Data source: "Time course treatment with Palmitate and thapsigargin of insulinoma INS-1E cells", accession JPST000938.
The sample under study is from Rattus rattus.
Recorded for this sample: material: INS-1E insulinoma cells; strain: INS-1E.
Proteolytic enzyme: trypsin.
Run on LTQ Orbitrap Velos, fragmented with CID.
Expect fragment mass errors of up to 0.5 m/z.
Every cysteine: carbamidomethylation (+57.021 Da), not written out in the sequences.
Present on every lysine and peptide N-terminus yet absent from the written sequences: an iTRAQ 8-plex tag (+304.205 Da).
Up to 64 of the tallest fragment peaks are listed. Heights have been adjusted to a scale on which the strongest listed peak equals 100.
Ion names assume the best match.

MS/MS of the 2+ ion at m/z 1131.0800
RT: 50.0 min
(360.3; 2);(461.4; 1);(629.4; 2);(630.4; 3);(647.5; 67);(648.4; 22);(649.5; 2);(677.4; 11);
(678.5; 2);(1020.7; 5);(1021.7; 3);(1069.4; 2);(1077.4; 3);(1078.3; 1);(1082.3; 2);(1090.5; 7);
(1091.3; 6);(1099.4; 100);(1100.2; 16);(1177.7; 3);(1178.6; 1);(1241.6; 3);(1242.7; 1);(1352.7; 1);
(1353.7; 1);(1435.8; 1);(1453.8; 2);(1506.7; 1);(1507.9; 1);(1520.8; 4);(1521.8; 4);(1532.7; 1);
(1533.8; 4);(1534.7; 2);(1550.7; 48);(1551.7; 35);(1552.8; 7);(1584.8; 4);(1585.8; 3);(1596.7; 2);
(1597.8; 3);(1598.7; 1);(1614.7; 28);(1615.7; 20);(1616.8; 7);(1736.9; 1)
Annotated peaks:
647.5,y5
1241.6,y10
1584.8,y13 +LTE
677.4,b3 +RTD
1020.7,b6 +LTE
1614.7,b11
629.4,y5-H2O
630.4,y5-NH3
1596.7,b11-H2O
1597.8,b11-NH3
648.4,y5 M+1
678.5,b3 M+1
1021.7,b6 M+1
1242.7,y10 M+1
1585.8,y13 M+1
1598.7,b11-NH3 M+1
1615.7,b11 M+1
Match: RTDLTEAFNM[+15.9949]DPVYLR (90%)
PTMs: oxidation on M10
Molecular formula: C92[13C]7H157N26[15N]O31S
Calculated monoisotopic mass: 2260.1465 Da
Share of listed intensity explained: 40%
Measured neutral mass: 2260.145 Da